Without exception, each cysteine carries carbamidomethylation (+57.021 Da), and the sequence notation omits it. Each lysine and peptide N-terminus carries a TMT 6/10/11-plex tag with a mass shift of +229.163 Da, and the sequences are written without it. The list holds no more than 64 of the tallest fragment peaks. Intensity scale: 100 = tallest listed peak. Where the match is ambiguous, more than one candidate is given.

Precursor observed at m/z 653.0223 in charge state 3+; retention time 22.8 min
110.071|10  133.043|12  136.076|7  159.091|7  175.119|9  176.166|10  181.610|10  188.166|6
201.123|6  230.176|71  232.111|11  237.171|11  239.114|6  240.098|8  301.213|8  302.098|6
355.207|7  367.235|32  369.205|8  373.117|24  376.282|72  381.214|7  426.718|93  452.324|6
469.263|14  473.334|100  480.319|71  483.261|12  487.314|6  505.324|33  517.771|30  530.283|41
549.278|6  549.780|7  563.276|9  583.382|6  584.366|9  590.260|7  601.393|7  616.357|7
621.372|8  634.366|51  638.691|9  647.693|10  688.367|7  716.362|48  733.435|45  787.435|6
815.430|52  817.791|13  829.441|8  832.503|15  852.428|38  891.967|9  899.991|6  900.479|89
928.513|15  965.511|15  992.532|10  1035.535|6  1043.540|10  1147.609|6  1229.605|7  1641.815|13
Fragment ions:
imm H 110.071
imm C(cam) 133.043
b1 367.235
b4^2 369.205
internal-PCD 373.117
y1 376.282
b5^2 426.718
a2 452.324
b2 480.319
b6^2 483.261
y2-18 487.314
y2 505.324
b7^2 563.276
y3-18 616.357
y3 634.366
y4 733.435
y5 832.503
b5 852.428
b6 965.511
y6 992.532
Top candidate: HLPCDICVVEEK
Confidence: very high
Calculated mass: 1956.0214 Da
Intensity explained: 44%
Bond coverage: 10 of 11
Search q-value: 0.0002
Organism: Escherichia coli
Order not shown by the fragments: P3-C4

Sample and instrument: The biological material was derived from Escherichia coli. Sample conditions: strain: DH5-alpha; material: cell lysate digest; medium: LB broth. Enzyme used for proteolysis: trypsin. Note that the data were acquired on Orbitrap Fusion with HCD fragmentation.